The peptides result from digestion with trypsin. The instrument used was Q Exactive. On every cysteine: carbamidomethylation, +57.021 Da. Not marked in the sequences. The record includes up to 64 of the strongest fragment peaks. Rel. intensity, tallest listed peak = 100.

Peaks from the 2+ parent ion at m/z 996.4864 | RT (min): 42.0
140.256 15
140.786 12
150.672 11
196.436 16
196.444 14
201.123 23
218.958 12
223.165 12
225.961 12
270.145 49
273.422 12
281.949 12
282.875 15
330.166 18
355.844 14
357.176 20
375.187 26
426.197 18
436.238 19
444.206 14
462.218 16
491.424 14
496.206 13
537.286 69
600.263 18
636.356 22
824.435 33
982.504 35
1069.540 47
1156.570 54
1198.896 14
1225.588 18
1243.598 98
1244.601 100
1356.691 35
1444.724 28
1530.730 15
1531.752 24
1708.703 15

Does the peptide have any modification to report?
No, none to report.

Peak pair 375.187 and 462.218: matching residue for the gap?
A residue mass of 87.032, that of serine (S), matches the observed gap of 87.031.

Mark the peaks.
{"int. SL": 201.123, "b(3)-18": 270.145, "b(4)-18": 357.176, "b(4)": 375.187, "y(4)": 436.238, "b(5)-18": 444.206, "b(5)": 462.218, "y(5)": 537.286, "y(6)": 636.356, "y(8)": 824.435, "y(10)": 982.504, "y(11)": 1069.540, "y(12)": 1156.570, "y(13)-18": 1225.588, "y(13)": 1243.598, "y(13)+i": 1244.601, "y(14)": 1356.691}

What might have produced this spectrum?
SSLSSSSLSSSSASTVTSTTK
Confidence in the match: very strong, 99%

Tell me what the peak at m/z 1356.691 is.
Identity of m/z 1356.691: y(14) - the last 14 residues (LSSSSASTVTSTTK), charge 1+.

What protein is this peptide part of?
Keratin, type I cytoskeletal 13-like (LOC115575999, A0A671WEC4), residues 414 to 434.

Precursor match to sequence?
The error is +2.0 ppm relative to the theoretical m/z of 996.4844.

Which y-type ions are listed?
y4, y5, y6, y8, y10, y11, y12, y13 and y14.